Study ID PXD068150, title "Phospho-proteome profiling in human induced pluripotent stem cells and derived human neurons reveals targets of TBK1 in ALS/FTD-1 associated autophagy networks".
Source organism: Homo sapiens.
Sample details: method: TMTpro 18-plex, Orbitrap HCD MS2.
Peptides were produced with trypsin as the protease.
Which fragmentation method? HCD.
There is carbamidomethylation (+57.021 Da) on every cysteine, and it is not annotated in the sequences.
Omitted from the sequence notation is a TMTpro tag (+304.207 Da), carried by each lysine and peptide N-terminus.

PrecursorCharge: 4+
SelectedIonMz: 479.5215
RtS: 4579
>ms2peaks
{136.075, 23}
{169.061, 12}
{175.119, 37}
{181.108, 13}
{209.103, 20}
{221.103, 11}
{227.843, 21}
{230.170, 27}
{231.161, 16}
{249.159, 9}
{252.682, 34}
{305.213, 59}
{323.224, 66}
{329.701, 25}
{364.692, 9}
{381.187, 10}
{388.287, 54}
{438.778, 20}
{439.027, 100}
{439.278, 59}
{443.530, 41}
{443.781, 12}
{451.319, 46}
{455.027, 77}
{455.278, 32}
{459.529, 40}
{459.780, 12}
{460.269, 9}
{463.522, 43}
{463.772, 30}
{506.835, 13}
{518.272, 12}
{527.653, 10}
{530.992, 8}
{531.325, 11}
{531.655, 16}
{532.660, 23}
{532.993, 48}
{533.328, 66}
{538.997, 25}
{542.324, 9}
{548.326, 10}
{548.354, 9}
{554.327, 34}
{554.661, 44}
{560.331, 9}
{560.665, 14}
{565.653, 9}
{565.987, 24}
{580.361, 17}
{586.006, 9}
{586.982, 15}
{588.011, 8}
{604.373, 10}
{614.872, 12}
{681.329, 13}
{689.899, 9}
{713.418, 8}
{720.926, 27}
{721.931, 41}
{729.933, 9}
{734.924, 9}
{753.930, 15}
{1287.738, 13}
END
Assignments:
451.319 y1
580.361 y2
506.835 y3^2
231.161 b1^2
614.872 y5-H3PO4^2
329.701 b3-H3PO4^2
455.027 precursor-H3PO4^4
463.522 precursor-CH4SO^4
305.213 whole tag
455.278 precursor-H3PO4^4+i
463.772 precursor-CH4SO^4+i
Sequences that fit:
#1 RQS[Phospho]M[Oxidation]KEK | good, 90%
Mods: phosphorylation on S3 and oxidation on M4
Chemical formula: C60[13C]21H143N16[15N]6O25PS
Calculated mass: 1914.0580 Da
Cleavages seen: 4 of 6
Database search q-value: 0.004
Protein: Pinin (PNN, Q9H307)
Protein positions: 287-293
Protein's organism: Homo sapiens
Observed mass: 1914.057 Da